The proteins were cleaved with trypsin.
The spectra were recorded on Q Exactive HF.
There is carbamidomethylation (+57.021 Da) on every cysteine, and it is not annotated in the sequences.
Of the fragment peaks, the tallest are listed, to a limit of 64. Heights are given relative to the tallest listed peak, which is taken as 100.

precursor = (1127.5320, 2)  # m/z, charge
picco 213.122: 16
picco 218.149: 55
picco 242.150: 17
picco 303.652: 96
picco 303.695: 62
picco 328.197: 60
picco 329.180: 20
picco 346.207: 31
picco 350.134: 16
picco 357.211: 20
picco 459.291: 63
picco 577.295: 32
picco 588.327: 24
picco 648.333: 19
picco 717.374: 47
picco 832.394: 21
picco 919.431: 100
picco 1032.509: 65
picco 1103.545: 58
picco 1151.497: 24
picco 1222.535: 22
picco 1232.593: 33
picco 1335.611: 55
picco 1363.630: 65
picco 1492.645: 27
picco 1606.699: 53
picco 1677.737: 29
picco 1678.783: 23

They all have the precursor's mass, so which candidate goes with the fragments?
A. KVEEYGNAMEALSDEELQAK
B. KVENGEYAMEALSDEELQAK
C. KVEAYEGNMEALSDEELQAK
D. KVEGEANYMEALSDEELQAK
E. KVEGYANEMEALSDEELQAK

E, that is, KVEGYANEMEALSDEELQAK.

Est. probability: 0.99
Assignments:
218.149: y2
242.150: int LQ
328.197: y3-H2O
329.180: y3-NH3
346.207: y3
350.134: int EGY
357.211: b3
459.291: y4
577.295: b5
588.327: y5
648.333: b6
717.374: y6
832.394: y7
919.431: y8
1032.509: y9
1103.545: y10
1151.497: b10
1222.535: b11
1232.593: y11
1335.611: b12
1363.630: y12
1606.699: y14
1677.737: y15